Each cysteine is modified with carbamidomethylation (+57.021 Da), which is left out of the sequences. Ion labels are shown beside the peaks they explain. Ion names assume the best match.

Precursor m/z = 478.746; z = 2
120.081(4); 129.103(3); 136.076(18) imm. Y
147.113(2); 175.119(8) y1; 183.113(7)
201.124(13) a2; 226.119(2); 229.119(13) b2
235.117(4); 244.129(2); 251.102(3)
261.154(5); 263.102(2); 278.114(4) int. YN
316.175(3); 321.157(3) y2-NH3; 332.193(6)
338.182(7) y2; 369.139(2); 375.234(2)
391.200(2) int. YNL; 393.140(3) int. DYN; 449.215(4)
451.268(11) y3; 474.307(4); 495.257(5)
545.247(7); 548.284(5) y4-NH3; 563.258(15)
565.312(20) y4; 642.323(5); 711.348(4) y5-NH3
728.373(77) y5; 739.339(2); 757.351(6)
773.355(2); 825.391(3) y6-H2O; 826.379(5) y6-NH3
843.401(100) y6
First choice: IDYNLYR (high)
Share of listed intensity explained: 76%
Backbone bonds with an ion: 6 of 6
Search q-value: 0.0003
Measured neutral mass: 955.477 Da
Residues the ladder does not order: none

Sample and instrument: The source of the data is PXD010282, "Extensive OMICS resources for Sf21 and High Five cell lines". Organisms in this study: Spodoptera frugiperda and Trichoplusia ni. Recorded for this sample: strain: High Five; material: cells; extract: tryptic peptides, high pH reversed-phase prefractionated; method: MaxQuant Andromeda peak list, HCD FTMS. Protein digestion was performed with trypsin. These are deconvoluted peaks, so an ion of higher charge, the precursor included, can appear at its 1+ m/z.